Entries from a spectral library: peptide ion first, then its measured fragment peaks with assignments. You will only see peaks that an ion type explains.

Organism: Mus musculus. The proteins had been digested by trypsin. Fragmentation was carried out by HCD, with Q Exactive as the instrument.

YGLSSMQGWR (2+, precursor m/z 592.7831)
-----
- mz 84.045 intens 10 "Imm-Q-NH3"
- mz 86.097 intens 100 "Imm-L/I"
- mz 101.071 intens 14 "Imm-Q"
- mz 104.053 intens 10 "Imm-M"
- mz 136.076 intens 80 "Imm-Y"
- mz 159.092 intens 6 "Imm-W"
- mz 173.129 intens 6 "LS-CO internal"
- mz 175.119 intens 16 "y1"
- mz 193.098 intens 6 "a2"
- mz 201.124 intens 6 "LS internal"
- mz 221.092 intens 28 "b2"
- mz 258.146 intens 6 "GLS internal"
- mz 418.221 intens 9 "y3"
- mz 546.276 intens 8 "y4"
- mz 677.320 intens 7 "y5"
- mz 764.352 intens 19 "y6"
- mz 851.385 intens 38 "y7"
- mz 1021.487 intens 14 "y9"
-----
How sure: 99%

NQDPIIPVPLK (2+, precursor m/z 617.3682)
-----
- mz 86.097 intens 88 "Imm-L/I"
- mz 87.056 intens 43 "a1"
- mz 88.040 intens 20 "Imm-D"
- mz 101.071 intens 11 "Imm-Q"
- mz 129.103 intens 37 "y1-H2O"
- mz 130.086 intens 21 "y1-NH3"
- mz 147.113 intens 44 "y1"
- mz 183.150 intens 23 "PI-CO internal"
- mz 211.144 intens 35 "PI internal"
- mz 226.083 intens 76 "b2-NH3"
- mz 243.109 intens 99 "b2"
- mz 324.228 intens 11 "PII internal"
- mz 326.172 intens 15 "DPI internal"
- mz 341.110 intens 29 "b3-NH3"
- mz 357.250 intens 95 "y3"
- mz 358.136 intens 48 "b3"
- mz 438.800 intens 17 "y8²⁺"
- mz 553.372 intens 94 "y5"
- mz 666.457 intens 17 "y6"
- mz 876.593 intens 100 "y8"
- mz 991.621 intens 42 "y9"
-----
How sure: 99%

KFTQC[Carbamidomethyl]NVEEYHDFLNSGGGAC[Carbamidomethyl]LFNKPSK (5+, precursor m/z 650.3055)
-----
- mz 234.145 intens 30 "y2"
- mz 276.171 intens 33 "b2"
- mz 331.198 intens 100 "y3"
- mz 459.294 intens 38 "y4"
- mz 497.264 intens 63 "y8²⁺"
- mz 561.298 intens 57 "y10²⁺"
- mz 573.337 intens 39 "y5"
- mz 589.803 intens 74 "y11²⁺"
- mz 618.313 intens 100 "y12²⁺"
- mz 661.827 intens 83 "y13²⁺"
- mz 710.343 intens 35 "y14-NH3²⁺"
- mz 718.851 intens 48 "y14²⁺"
- mz 776.328 intens 66 "b12²⁺"
- mz 776.831 intens 70 "b12²⁺ iso1"
- mz 779.351 intens 98 "b6"
- mz 833.487 intens 42 "y7"
- mz 906.408 intens 55 "b14²⁺"
- mz 963.436 intens 28 "b15²⁺"
- mz 993.519 intens 45 "y8"
-----
How sure: 99%

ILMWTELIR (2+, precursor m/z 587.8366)
-----
- mz 86.097 intens 100 "Imm-L/I"
- mz 102.056 intens 2 "Imm-E"
- mz 104.053 intens 9 "Imm-M"
- mz 158.093 intens 2 "y1-NH3"
- mz 159.092 intens 8 "Imm-W"
- mz 175.119 intens 8 "y1"
- mz 199.181 intens 58 "a2"
- mz 227.176 intens 42 "b2"
- mz 288.204 intens 2 "y2"
- mz 290.133 intens 9 "MW-CO internal"
- mz 318.128 intens 5 "MW internal"
- mz 401.287 intens 5 "y3"
- mz 530.326 intens 4 "y4"
- mz 631.378 intens 25 "y5"
- mz 817.457 intens 32 "y6"
- mz 948.501 intens 41 "y7"
- mz 1061.587 intens 10 "y8"
-----
How sure: 99%